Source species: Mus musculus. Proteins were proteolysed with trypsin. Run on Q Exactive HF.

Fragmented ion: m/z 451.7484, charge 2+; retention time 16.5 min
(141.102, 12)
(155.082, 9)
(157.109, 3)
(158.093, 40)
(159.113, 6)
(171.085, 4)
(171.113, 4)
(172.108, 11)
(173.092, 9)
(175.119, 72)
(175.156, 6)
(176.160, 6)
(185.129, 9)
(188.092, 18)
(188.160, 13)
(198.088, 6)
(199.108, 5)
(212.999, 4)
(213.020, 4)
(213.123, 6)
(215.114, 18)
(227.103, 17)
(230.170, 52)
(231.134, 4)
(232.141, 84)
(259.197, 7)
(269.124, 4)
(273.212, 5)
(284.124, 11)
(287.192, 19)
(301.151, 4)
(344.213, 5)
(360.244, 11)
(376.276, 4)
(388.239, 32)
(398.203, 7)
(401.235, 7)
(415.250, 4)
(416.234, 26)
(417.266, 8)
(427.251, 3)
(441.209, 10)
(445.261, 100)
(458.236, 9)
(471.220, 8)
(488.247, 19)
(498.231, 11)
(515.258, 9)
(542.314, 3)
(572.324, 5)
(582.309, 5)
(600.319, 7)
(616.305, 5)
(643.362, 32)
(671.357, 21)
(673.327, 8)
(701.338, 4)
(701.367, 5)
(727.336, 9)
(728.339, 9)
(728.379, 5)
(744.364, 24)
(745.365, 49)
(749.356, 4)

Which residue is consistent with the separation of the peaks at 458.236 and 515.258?
The separation is 57.022, consistent with glycine (G) at residue mass 57.021.

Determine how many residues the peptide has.
The peptide is 7 residues long.

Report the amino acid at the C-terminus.
Arginine, R.

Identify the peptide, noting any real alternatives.
[TMT6plex]-GTGPEGR, 0.99

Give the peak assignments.
175.119  y1
232.141  y2
458.236  y4
515.258  y5
616.305  y6
287.192  b1
388.239  b2
445.261  b3
542.314  b4
671.357  b5
728.379  b6
157.109  y1-H2O
158.093  y1-NH3
215.114  y2-NH3
441.209  y4-NH3
498.231  y5-NH3
427.251  b3-H2O
259.197  a1
360.244  a2
417.266  a3
643.362  a5
155.082  int GP
199.108  int PE-CO
227.103  int PE
284.124  int GPE
230.170  intact tag

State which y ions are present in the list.
y1, y2, y4, y5 and y6.

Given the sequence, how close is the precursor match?
Theoretical m/z = 451.7483, thus error = +0.2 ppm.

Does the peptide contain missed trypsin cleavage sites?
It has none.

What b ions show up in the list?
b1, b2, b3, b4, b5 and b6.